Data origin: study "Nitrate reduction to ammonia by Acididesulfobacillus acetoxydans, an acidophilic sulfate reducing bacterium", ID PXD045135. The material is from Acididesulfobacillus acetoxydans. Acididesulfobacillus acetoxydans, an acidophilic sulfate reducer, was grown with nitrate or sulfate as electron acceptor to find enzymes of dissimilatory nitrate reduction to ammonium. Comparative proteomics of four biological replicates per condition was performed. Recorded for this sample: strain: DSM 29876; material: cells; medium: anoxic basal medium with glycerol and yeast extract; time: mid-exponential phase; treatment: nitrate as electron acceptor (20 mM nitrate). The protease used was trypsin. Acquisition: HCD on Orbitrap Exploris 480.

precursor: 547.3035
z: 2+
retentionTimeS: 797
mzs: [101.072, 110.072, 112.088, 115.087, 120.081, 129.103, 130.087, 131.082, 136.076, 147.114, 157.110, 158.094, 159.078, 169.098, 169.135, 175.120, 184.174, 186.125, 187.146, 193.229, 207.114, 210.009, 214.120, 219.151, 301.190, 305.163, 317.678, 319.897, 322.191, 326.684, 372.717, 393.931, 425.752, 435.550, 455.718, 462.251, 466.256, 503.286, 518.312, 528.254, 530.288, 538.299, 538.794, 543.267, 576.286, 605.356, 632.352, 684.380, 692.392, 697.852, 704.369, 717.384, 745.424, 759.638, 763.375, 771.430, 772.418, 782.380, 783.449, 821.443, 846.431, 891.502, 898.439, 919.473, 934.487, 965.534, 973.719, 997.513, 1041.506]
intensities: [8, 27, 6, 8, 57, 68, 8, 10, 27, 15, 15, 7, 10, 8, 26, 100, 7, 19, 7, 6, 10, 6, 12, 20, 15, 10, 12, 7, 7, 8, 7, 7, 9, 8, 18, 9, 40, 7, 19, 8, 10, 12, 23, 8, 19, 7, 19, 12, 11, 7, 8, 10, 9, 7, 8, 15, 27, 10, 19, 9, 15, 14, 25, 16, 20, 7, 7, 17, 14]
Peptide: AAYRNPVFR
Confidence: 95%
Elemental formula: C50H76N16O12
Calculated mass: 1092.5829 Da
Precursor mass error: +8.8 ppm
Explained intensity: 39%
Bonds covered: 4 of 8
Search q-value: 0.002
Order not fixed by the main ion series: A1-R4, P6-V7
Marked peaks: {"112.088": "imm R-NH3", "115.087": "a2", "120.081": "imm F", "136.076": "imm Y", "157.110": "y1-H2O", "158.094": "y1-NH3", "175.120": "y1", "305.163": "y2-NH3", "322.191": "y2", "462.251": "b4", "518.312": "y4", "538.299": "precursor-H2O 2+", "538.794": "precursor-NH3 2+", "576.286": "b5", "632.352": "y5", "771.430": "y6-NH3", "772.418": "b7", "919.473": "b8", "934.487": "y7-NH3"}